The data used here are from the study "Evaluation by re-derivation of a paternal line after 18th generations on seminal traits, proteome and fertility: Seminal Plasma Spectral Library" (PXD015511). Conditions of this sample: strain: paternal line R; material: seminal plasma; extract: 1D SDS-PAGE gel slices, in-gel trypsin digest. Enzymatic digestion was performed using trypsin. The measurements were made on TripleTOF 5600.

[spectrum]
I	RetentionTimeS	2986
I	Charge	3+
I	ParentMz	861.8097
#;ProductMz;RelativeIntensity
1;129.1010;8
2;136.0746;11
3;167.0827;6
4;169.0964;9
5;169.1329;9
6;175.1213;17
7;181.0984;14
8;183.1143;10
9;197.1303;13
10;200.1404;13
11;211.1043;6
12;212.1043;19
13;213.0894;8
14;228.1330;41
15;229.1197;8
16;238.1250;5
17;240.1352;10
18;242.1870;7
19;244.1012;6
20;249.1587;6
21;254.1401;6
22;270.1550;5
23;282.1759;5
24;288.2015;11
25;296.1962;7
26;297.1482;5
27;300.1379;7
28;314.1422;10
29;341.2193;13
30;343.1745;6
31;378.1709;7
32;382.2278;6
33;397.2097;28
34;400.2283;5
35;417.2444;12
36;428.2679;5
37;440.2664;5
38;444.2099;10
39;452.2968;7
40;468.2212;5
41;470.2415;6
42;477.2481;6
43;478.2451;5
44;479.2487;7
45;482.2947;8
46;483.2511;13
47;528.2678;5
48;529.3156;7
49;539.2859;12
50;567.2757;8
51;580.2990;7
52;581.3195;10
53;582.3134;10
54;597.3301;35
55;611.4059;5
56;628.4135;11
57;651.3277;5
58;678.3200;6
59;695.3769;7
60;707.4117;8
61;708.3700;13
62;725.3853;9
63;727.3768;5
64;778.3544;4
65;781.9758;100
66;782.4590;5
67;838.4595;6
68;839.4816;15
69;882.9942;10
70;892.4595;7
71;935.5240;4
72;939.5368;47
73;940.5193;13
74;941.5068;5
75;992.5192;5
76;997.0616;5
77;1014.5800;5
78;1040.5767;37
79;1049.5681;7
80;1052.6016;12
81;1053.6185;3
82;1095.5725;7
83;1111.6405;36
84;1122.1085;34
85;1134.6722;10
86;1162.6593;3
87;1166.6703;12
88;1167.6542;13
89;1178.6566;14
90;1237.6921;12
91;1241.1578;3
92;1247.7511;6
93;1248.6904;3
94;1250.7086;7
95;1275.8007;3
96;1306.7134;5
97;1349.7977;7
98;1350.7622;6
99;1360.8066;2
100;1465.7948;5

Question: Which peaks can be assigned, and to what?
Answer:
* 175.1213 = y(1) +R
* 288.2015 = y(2) +L
* 628.4135 = y(5) +NLL
* 1014.5800 = y(9)
* 1111.6405 = y(10) +P
* 781.9758 = y(14)²⁺
* 839.4816 = y(15)²⁺ +D
* 882.9942 = y(16)²⁺ +S
* 939.5368 = y(17)²⁺ +L
* 997.0616 = y(18)²⁺ +D
* 1040.5767 = y(19)²⁺ +S
* 1122.1085 = y(20)²⁺ +Y
* 1178.6566 = y(21)²⁺ +I
* 228.1330 = b(2) +IN
* 341.2193 = b(3) +I
* 1250.7086 = y(11)-NH3
* 1349.7977 = y(12)-NH3
* 211.1043 = b(2)-NH3
* 200.1404 = a(2)
* 169.1329 = int(PV-CO)
* 197.1303 = int(PV)
* 229.1197 = int(DL)
* 296.1962 = int(PVV)
* 444.2099 = int(SENL)
* 452.2968 = int(PVVR)
* 136.0746 = Imm-Y

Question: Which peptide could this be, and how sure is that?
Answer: INIYSDLSDPVVRPLGSENLLLR, 0.99

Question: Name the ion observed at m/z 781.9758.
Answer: That peak, m/z 781.9758, is y(14)²⁺: the last 14 residues (PVVRPLGSENLLLR), charge 2+.

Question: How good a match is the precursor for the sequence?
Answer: The calculated m/z comes out at 861.8095, for an error of +0.2 ppm.

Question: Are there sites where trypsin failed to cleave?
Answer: The peptide contains none.

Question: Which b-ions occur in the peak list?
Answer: b2 and b3.